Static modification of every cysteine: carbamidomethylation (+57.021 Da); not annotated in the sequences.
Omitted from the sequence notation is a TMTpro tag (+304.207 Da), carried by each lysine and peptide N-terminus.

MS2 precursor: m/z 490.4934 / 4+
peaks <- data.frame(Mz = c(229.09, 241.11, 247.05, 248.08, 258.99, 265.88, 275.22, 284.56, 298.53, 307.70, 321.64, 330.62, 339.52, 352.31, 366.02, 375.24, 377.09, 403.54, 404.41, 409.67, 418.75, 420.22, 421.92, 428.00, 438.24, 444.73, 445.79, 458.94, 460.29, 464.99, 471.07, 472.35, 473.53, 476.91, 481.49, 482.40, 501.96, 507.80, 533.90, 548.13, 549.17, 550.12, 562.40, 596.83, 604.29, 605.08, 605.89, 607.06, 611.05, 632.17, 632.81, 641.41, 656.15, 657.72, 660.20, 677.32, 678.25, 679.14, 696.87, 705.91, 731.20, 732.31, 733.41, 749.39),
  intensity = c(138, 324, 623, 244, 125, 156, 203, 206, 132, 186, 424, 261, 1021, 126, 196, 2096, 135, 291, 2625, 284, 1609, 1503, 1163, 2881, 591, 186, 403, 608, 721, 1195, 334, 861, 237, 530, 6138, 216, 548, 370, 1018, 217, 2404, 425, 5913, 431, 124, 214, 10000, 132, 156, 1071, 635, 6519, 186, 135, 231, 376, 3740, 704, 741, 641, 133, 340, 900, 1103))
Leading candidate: DEEASGFIHEDHLR
Conf.: firm, 99%
Not ruled out: none
PTMs: only the fixed ones
Chemical formula: C78[13C]7H128N22[15N]2O29
Cleavages seen: 7 of 13
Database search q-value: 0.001
Species: Homo sapiens
Observed mass: 1957.944 Da
Ion assignments:
m/z 460.29: y7^2
m/z 533.90: y8^2
m/z 562.40: y9^2
m/z 605.89: y10^2
m/z 404.41: y10^3
m/z 641.41: y11^2
m/z 428.00: y11^3
m/z 705.91: y12^2
m/z 420.22: b1
m/z 549.17: b2
m/z 678.25: b3
m/z 749.39: b4
m/z 418.75: b5^2
m/z 375.24: y9^3 or b4^2
m/z 550.12: b2 13C
m/z 679.14: b3 13C

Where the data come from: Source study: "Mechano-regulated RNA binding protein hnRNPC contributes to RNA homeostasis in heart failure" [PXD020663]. The material is from Homo sapiens. The study asks how extracellular matrix remodelling in heart failure changes the RNA-binding protein hnRNPC, its localisation to the sarcomeric Z-disk, and alternative splicing. The proteomics part uses hnRNPC immunoprecipitation and TMT-labelled quantitative proteomics. Proteins were digested with trypsin. Instrument and fragmentation method: Orbitrap Fusion Lumos, CID. The fragment scans are low resolution (about ±0.5 m/z).